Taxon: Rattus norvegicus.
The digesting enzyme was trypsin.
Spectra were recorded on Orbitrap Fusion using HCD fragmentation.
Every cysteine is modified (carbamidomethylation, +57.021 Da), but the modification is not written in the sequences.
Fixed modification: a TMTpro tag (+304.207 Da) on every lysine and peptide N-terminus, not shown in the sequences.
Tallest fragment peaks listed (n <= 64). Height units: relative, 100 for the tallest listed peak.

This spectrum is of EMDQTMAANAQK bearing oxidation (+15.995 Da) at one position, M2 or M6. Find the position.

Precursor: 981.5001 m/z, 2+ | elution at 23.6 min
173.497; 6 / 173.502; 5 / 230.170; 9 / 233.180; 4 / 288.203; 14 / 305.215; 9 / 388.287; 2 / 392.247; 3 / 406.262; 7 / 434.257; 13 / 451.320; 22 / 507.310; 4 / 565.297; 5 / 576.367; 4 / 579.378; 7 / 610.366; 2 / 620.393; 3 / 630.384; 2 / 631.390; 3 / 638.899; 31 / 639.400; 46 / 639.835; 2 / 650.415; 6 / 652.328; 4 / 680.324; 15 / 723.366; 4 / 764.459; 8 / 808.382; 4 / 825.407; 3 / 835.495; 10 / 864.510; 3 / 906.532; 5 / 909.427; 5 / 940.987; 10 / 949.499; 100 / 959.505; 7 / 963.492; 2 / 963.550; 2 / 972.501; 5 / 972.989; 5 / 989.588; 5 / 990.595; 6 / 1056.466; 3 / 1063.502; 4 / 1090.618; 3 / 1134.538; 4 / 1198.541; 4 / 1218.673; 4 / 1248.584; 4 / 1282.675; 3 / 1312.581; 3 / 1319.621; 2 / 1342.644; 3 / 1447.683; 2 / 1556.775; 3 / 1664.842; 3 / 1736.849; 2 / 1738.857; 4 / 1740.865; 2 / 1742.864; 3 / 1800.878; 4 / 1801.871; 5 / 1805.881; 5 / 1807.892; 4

The position is M6, as in EMDQTM[+15.9949]AANAQK. ion(s): b2 at 565.297, b3 at 680.324 and b5 at 909.427 | fits: M6 | does not fit: M2.

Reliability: 99%
Peak annotations: 305.215 (cleaved tag); 406.262 (a1); 434.257 (b1); 451.320 (y1); 565.297 (b2); 579.378 (y2); 650.415 (y3); 652.328 (a3); 680.324 (b3); 764.459 (y4); 808.382 (b4); 835.495 (y5); 906.532 (y6); 909.427 (b5); 949.499 (p-64(2+)); 972.501 (p-18(2+)); 972.989 (p-17(2+)); 1056.466 (b6); 1063.502 (b7-64); 1090.618 (y8-64); 1134.538 (b8-64); 1198.541 (b8); 1218.673 (y9-64); 1248.584 (b9-64); 1282.675 (y9); 1312.581 (b9); 1319.621 (b10-64); 1447.683 (b11-64)